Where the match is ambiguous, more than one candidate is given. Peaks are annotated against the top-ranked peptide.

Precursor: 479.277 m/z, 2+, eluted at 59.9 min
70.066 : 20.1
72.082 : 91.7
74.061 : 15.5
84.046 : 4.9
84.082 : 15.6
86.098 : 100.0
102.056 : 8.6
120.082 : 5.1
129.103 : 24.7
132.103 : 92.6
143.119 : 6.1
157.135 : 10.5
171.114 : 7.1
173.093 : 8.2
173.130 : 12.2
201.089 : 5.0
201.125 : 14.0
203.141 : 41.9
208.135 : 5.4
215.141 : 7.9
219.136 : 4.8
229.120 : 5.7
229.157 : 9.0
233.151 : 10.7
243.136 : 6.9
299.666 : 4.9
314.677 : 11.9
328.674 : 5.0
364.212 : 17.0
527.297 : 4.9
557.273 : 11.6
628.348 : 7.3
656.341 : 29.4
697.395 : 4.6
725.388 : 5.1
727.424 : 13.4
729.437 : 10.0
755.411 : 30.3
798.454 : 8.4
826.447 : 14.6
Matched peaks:
132.103,y1+ +L
203.141,y2+ +A
729.437,y7+
229.120,b2+ +VE
557.273,b5+ +GRD
656.341,b6+ +V
328.674,b6++
755.411,b7+ +V
826.447,b8+ +A
201.125,a2+
628.348,a6+
727.424,a7+
798.454,a8+
143.119,internal VA-CO
171.114,internal VA
72.082,imm. V
84.046,imm. E-H2O
86.098,imm. L/I
102.056,imm. E
Candidate peptides:
1) VEGRDVVAL (very strong, 99%)
Modifications: none
Backbone bonds with an ion: 5 of 8
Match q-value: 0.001
Source protein: Hexokinase-2 (HK2, P52789)
Protein positions: 180-188
Species: Homo sapiens
Stretches of unproven order: V1-E2, G3-D5

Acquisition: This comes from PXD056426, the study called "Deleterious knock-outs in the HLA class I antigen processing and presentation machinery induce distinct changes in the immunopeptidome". Derived from Homo sapiens. HLA-I complexes immunoprecipitated with cross-linked W6/32 antibody from 10^8 cells, C18 desalting, iRT spike-in; Easy-nLC 1200 with 450 mm C18 column, 120 min gradient, Q Exactive HF-X, DDA Top20 and DIA. Sample conditions: strain: HAP1; material: cultured cells; extract: HLA class I immunopeptides (W6/32 immunoprecipitation). These peptides were analyzed without prior protease digestion. Ions fragmented via HCD.